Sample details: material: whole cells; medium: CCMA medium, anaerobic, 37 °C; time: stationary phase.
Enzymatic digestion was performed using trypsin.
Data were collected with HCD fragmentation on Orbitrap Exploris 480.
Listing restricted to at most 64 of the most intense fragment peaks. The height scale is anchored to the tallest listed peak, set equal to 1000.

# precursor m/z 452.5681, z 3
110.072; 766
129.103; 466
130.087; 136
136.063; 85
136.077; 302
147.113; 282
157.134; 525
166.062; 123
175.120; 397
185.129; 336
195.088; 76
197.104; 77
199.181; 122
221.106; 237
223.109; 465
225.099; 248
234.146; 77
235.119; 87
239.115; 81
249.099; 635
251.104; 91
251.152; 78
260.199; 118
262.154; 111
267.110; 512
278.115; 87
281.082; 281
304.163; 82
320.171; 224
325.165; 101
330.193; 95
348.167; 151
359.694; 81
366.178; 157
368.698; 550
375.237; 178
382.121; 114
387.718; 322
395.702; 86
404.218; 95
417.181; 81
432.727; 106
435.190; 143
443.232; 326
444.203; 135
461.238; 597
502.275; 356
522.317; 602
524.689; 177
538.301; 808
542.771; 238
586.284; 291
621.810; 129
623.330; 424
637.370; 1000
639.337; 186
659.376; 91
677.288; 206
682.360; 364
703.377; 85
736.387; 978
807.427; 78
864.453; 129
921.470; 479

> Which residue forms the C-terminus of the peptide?
R, arginine.

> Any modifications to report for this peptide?
Modifications to report: none.

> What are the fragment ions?
175.120 (y1 +R), 502.275 (y5), 639.337 (y6 +H), 320.171 (y6 2+), 736.387 (y7 +P), 368.698 (y7 2+), 807.427 (y8 +A), 404.218 (y8 2+), 864.453 (y9 +G), 432.727 (y9 2+), 921.470 (y10 +G), 461.238 (y10 2+), 542.771 (y11 2+ +Y), 586.284 (y12 2+ +S), 621.810 (y13 2+ +A), 185.129 (b2 +LA), 395.702 (y8-NH3 2+), 157.134 (a2), 195.088 (int HG), 223.109 (int SY-CO), 235.119 (int PH), 251.104 (int SY), 278.115 (int YGG), 110.072 (imm. H), 136.077 (imm. Y)

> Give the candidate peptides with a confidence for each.
LASYGGAPHGNGVR (99%)

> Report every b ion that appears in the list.
b2.

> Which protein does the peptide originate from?
N-acetylmuramoyl-L-alanine amidase (DVU_2371, Q729I0, Nitratidesulfovibrio vulgaris), residues 469 to 482.